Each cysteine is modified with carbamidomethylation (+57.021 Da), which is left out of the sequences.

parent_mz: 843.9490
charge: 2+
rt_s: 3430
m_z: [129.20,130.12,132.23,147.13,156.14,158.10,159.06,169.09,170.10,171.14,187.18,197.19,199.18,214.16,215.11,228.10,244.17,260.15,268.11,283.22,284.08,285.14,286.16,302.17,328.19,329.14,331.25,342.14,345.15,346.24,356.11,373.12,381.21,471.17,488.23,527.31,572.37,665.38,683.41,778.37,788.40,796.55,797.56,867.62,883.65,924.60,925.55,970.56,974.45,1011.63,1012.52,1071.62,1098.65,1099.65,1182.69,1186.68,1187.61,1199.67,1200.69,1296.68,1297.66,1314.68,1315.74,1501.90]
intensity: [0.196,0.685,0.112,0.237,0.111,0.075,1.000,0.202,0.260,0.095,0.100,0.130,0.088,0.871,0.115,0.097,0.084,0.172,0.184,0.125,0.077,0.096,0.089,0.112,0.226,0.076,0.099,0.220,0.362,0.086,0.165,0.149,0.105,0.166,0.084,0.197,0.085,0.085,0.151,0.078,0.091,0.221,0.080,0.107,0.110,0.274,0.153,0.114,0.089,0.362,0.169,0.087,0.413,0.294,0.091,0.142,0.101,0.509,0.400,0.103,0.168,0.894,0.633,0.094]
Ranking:
#1 WWDTSSGALRPVALK: 0.99
Modifications: none | Theoretical neutral mass: 1685.8889 Da | Mass error: -3.3 ppm | Explained intensity: 54% | Cleavages seen: 12 of 14 | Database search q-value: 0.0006 | From protein: Nuclear receptor subfamily 0 group B member 1 (NR0B1, P51843) | Position in protein: 235-249 | Observed mass: 1685.883 Da
Interpreted peaks:
| m/z | ion |
|---|---|
| 147.13 | y1 |
| 260.15 | y2 |
| 331.25 | y3 |
| 527.31 | y5 |
| 683.41 | y6 |
| 796.55 | y7 |
| 867.62 | y8 |
| 924.60 | y9 |
| 1011.63 | y10 |
| 1098.65 | y11 |
| 1199.67 | y12 |
| 1314.68 | y13 |
| 373.12 | b2 |
| 488.23 | b3 |
| 130.12 | y1-NH3 |
| 665.38 | y6-H2O |
| 1182.69 | y12-NH3 |
| 1296.68 | y13-H2O |
| 1297.66 | y13-NH3 |
| 471.17 | b3-NH3 |
| 345.15 | a2 |
| 797.56 | y7 M+1 |
| 925.55 | y9 M+1 |
| 1012.52 | y10 M+1 |
| 1099.65 | y11 M+1 |
| 1200.69 | y12 M+1 |
| 1315.74 | y13 M+1 |

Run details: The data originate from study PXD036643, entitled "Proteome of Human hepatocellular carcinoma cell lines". The sample was sourced from Homo sapiens. Sample details: run type: fraction series; strain: HCCLM3; material: cultured cells; health: hepatocellular carcinoma; medium: DMEM with 10% fetal bovine serum; extract: whole-cell lysate tryptic peptides, high-pH reversed-phase fractionated; fraction: 1. Proteins were proteolysed with trypsin. Run on Q Exactive HF, fragmented with HCD. The fragment scans are low resolution (about ±0.5 m/z).